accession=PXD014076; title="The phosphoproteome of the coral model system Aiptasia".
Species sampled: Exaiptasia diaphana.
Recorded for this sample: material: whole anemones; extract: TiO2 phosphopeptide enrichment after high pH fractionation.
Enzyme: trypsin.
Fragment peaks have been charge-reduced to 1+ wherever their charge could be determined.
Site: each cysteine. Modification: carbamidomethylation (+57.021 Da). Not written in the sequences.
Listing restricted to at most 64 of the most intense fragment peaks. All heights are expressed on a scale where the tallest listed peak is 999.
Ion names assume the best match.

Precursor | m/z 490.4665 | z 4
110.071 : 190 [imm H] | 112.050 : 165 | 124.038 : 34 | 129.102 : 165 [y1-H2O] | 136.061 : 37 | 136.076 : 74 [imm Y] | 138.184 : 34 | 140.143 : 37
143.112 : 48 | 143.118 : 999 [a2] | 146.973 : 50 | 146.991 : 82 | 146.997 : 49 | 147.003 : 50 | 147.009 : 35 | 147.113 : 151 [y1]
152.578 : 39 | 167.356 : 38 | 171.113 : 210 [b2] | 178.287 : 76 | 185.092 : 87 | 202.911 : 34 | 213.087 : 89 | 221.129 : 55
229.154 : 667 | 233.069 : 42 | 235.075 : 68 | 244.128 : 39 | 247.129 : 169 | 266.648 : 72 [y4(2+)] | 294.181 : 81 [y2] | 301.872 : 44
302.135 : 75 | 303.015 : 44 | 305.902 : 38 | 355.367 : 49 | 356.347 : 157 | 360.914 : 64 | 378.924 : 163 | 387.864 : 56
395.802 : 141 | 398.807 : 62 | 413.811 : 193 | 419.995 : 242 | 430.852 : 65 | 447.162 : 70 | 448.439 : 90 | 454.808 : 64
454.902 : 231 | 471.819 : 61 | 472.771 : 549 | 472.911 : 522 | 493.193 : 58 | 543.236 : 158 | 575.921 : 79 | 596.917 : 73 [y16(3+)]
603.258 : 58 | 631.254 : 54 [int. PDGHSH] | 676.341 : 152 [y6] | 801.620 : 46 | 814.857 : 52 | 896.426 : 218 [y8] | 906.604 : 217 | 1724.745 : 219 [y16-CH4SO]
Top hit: GIPDGHSHM(ox)N(deam)GYGSHTFK (favoured)